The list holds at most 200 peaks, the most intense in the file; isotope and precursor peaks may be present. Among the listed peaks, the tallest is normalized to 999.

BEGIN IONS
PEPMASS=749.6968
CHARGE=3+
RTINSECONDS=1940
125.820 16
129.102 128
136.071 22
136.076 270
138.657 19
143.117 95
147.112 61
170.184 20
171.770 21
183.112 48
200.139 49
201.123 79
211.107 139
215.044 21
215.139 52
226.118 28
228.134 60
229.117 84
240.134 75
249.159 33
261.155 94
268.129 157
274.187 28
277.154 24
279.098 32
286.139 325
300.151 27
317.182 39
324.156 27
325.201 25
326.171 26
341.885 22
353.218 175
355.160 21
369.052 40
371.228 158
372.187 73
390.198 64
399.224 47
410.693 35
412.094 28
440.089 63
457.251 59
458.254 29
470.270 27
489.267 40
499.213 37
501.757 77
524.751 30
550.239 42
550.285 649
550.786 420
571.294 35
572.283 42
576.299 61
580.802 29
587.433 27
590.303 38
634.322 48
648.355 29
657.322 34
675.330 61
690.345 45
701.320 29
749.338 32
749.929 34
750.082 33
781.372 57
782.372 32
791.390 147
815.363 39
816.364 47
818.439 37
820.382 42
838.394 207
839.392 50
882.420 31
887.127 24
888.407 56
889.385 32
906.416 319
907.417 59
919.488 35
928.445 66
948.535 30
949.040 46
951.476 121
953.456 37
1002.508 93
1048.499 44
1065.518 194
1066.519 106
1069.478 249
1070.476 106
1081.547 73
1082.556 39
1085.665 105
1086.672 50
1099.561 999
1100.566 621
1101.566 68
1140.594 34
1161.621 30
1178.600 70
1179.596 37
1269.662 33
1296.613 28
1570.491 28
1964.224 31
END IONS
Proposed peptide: KSTPSSSYLNLYDTNSVENK
Assignment confidence: near certain, 99%
Alternatives: none found
Modified residues: none | Calculated mass: 2246.0703 Da | Precursor error: -0.8 ppm | Intensity explained: 35% | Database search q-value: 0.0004
Matched peaks:
y1-18: 129.102
Y immonium: 136.076
y1: 147.112
y2: 261.155
b6-17^2+: 286.139
b3: 317.182
y3-18: 372.187
y3: 390.198
b8-18^2+: 410.693
y4: 489.267
b10-17^2+: 524.751
y5: 576.299
b11-18^2+: 580.802
b7-18: 657.322
b7: 675.330
y6: 690.345
y7: 791.390
b8-18: 820.382
b8: 838.394
b8 isotope: 839.392
y8-18: 888.407
y8-17: 889.385
y8: 906.416
y8 isotope: 907.417
b9: 951.476
b10-17: 1048.499
b10: 1065.518
b10 isotope: 1066.519
y9: 1069.478
y9 isotope: 1070.476
b11: 1178.600
b11 isotope: 1179.596
y11: 1296.613

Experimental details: Digestion enzyme: trypsin. Note that the instrument was Orbitrap Fusion.